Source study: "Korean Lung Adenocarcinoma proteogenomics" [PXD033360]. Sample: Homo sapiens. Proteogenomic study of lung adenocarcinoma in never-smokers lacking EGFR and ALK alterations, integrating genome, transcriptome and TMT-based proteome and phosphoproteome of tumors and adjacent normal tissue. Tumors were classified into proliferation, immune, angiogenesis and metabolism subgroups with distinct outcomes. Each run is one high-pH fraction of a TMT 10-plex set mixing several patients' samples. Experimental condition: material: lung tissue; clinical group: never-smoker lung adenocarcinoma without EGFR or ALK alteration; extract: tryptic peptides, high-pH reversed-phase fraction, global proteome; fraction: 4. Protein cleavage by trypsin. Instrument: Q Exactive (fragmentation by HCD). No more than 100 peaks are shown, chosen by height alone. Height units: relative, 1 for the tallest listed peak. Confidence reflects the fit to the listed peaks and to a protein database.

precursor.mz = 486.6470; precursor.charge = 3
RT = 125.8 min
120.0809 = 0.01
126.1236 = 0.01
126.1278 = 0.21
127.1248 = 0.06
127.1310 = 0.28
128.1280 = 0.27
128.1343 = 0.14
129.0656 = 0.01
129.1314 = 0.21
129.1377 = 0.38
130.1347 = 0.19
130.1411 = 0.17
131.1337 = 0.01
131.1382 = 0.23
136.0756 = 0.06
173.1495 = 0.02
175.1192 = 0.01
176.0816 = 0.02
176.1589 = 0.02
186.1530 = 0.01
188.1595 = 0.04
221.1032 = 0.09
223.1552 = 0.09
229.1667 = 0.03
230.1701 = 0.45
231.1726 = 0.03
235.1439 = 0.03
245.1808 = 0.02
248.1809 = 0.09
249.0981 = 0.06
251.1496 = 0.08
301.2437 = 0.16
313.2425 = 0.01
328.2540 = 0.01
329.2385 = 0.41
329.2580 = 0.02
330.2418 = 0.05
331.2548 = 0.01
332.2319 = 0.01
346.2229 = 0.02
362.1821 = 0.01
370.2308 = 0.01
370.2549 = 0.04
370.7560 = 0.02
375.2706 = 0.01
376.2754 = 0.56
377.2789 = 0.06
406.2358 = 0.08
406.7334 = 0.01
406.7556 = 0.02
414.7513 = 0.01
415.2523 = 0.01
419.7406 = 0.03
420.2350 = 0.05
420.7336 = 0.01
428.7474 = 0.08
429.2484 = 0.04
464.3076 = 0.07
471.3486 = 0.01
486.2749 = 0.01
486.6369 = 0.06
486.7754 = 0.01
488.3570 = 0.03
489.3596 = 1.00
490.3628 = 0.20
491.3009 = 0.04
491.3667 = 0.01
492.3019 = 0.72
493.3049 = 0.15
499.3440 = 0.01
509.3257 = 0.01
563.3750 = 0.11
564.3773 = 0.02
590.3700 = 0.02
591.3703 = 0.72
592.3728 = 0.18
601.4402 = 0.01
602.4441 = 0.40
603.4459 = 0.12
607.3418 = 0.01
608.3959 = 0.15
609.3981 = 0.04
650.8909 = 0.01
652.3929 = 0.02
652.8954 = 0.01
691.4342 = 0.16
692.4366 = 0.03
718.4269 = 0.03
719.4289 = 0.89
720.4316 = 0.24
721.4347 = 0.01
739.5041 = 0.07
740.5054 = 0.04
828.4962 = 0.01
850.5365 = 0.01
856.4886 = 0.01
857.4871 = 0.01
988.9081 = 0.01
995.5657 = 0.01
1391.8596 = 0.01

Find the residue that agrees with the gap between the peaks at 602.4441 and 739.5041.
With a residue mass of 137.0589, histidine (H) matches the gap of 137.0600.

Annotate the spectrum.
{"376.2754": "y1 +K[+229.1629]", "489.3596": "y2 +L", "245.1808": "y2++", "602.4441": "y3 +L", "739.5041": "y4 +H", "370.2549": "y4++", "329.2385": "b1 +[+229.1629]-V", "492.3019": "b2 +Y", "591.3703": "b3 +V", "719.4289": "b4 +Q", "856.4886": "b5 +H", "428.7474": "b5++", "471.3486": "y2-H2O", "850.5365": "y5-NH3", "419.7406": "b5-H2O++", "420.2350": "b5-NH3++", "301.2437": "a1", "464.3076": "a2", "563.3750": "a3", "691.4342": "a4", "828.4962": "a5", "223.1552": "int. HL-CO", "251.1496": "int. HL", "136.0756": "imm Y", "230.1701": "whole tag", "126.1236": "reporter ion", "126.1278": "reporter ion", "127.1248": "reporter ion", "127.1310": "reporter ion", "128.1280": "reporter ion", "128.1343": "reporter ion", "129.1314": "reporter ion", "129.1377": "reporter ion", "130.1347": "reporter ion", "130.1411": "reporter ion", "131.1337": "reporter ion", "131.1382": "reporter ion", "231.1726": "whole tag iso1", "330.2418": "b1 iso1", "370.7560": "y4++ iso1", "377.2789": "y1 iso1", "420.7336": "b5-NH3++ iso1", "429.2484": "b5++ iso1", "490.3628": "y2 iso1", "491.3667": "y2 iso2", "493.3049": "b2 iso1", "564.3773": "a3 iso1", "592.3728": "b3 iso1", "603.4459": "y3 iso1", "692.4366": "a4 iso1", "720.4316": "b4 iso1", "721.4347": "b4 iso2", "740.5054": "y4 iso1", "857.4871": "b5 iso1"}

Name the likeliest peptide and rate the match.
[+229.1629]-VYVQHLLK[+229.1629]
Posterior probability: 0.99

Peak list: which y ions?
y1, y2, y3 and y4.

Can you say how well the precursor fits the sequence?
Theory gives m/z 486.6463; the error is then +1.4 ppm.

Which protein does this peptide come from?
NADPH--cytochrome P450 reductase (POR, P16435), residues 603 to 610.